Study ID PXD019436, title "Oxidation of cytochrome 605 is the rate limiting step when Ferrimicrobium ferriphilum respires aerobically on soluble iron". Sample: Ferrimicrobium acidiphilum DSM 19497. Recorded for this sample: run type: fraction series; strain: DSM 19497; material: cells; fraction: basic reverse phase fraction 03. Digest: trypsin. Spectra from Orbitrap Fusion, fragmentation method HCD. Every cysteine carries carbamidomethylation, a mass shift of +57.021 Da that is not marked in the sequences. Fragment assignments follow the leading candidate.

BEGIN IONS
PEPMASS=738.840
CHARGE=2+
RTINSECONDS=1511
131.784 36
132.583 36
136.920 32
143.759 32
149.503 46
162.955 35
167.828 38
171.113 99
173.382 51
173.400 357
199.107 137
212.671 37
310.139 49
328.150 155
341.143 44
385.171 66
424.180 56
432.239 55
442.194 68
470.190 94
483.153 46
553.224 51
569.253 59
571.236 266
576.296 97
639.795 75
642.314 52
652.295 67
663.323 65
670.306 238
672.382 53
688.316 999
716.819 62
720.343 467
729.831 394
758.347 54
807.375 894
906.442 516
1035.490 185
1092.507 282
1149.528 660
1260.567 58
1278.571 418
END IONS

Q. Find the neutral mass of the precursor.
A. Result 1475.665 Da; calc: (m/z − 1.00728) × 2.

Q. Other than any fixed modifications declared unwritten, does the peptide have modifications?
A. The answer is no.

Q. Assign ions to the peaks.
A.
171.113: a2
199.107: b2
310.139: b3-H2O
328.150: b3
341.143: internal PEGG
385.171: b4
424.180: b5-H2O
432.239: y3
442.194: b5
470.190: internal PEGGE
553.224: b6-H2O
569.253: internal PEGGEV
571.236: b6
576.296: y5
639.795: y13++
642.314: a7
652.295: b7-H2O
663.323: y6
670.306: b7
688.316: y14++
720.343: y7
729.831: precursor-H2O++
807.375: y8
906.442: y9
1035.490: y10
1092.507: y11
1149.528: y12
1260.567: y13-H2O
1278.571: y13

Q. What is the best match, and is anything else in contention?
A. TPEGGEVSGSGSAWR (almost certain)

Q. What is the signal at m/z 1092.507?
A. At m/z 1092.507 the ion is y11, which denotes the last 11 residues (GEVSGSGSAWR), charge 1+.

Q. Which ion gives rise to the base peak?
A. m/z 688.316 is due to y14++, that is, the last 14 residues (PEGGEVSGSGSAWR), charge 2+.

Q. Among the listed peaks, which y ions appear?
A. y3, y5, y6, y7, y8, y9, y10, y11, y12, y13 and y14.